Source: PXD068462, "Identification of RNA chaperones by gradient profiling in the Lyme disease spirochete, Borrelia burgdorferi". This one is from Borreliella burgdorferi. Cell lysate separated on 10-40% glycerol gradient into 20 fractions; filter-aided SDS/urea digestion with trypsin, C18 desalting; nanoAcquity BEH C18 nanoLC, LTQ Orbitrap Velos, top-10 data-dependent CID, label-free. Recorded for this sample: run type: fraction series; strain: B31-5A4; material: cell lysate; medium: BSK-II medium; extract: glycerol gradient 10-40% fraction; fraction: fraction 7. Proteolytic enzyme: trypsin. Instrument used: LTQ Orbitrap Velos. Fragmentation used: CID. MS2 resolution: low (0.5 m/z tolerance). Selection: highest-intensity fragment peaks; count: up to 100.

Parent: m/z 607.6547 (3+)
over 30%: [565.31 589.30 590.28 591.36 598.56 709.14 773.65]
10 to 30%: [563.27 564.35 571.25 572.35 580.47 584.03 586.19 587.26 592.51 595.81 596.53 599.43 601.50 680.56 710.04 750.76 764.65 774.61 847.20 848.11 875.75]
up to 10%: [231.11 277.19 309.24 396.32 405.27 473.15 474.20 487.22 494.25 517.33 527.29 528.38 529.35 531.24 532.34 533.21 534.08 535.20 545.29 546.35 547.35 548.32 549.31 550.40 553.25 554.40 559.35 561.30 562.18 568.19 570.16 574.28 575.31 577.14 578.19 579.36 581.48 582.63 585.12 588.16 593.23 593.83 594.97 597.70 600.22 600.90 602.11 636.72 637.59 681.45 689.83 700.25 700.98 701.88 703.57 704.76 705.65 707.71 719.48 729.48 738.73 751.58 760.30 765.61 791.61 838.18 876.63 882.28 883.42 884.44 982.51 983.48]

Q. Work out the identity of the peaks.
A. {"b4": 405.27, "y14³⁺": 565.31, "y9²⁺": 580.47, "y15³⁺": 584.03, "y11²⁺": 680.56, "y12²⁺": 709.14, "b14-H2O²⁺ or y13-H2O²⁺": 764.65, "y13²⁺ or b14²⁺": 773.65, "y14²⁺": 847.20, "y15²⁺": 875.75}

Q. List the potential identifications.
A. AGFEGSIYIHQIKTEK
Confidence: high

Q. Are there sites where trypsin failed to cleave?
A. Cleavage did not occur after K13; the total is 1.

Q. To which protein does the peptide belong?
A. Chaperonin GroEL (groEL, P0C923), residues 458 to 473.

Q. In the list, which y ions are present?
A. y9, y11, y12, y14 and y15.